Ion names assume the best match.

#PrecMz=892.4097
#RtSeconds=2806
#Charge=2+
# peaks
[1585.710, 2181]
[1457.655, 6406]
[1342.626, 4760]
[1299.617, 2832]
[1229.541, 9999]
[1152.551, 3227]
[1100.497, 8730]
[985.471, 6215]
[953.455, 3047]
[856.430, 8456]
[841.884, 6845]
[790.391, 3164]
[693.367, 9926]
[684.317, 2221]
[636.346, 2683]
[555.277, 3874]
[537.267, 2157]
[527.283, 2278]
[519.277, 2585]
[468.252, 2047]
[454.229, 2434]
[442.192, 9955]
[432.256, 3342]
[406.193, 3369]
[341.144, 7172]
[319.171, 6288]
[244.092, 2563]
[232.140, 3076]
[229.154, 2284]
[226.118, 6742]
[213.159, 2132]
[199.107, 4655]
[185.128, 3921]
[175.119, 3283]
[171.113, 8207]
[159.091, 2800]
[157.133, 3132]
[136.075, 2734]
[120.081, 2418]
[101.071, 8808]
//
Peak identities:
  175.12 y1 +R
  232.14 y2 +G
  319.17 y3 +S
  432.26 y4 +L
  636.35 y6 +GF
  693.37 y7 +G
  856.43 y8 +Y
  985.47 y9 +E
  1100.50 y10 +D
  1229.54 y11 +E
  1342.63 y12 +L
  1457.66 y13 +D
  1585.71 y14 +Q
  841.88 y15++ +P
  199.11 b2 +TP
  442.19 b4 +QD
  555.28 b5 +L
  684.32 b6 +E
  537.27 b5-H2O
  171.11 a2
  527.28 a5
  226.12 int(PQ)
  244.09 int(QD)
  341.14 int(PQD)
  454.23 int(PQDL)
  101.07 Q immonium
  120.08 F immonium
  136.08 Y immonium
Candidate sequences:
1) TPQDLEDEYGGFLSGR | 99%
Monoisotopic mass: 1782.8061 Da | Intensity explained: 81% | Bonds covered: 14 of 15 | Specificity: one end was not made by the enzyme | Stretches of unproven order: G11-F12

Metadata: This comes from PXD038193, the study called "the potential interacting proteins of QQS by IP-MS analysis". The sample analysed here came from Arabidopsis thaliana. The study looks for proteins that interact with QQS in Arabidopsis anthers at flower stages 12-15. Anthers from plants overexpressing tagged QQS (35S:QQS-Flag or 35S:QQS-GFP) and from wild type were immunoprecipitated with anti-FLAG or anti-GFP and analysed by MS. Wild type serves as the background control for each tag. Sample details: material: anthers; time: flower stage 12-15; genotype: QQS overexpression (35S:QQS-GFP); extract: anti-GFP immunoprecipitation. Digestion protease: trypsin. These are HCD spectra acquired on LTQ.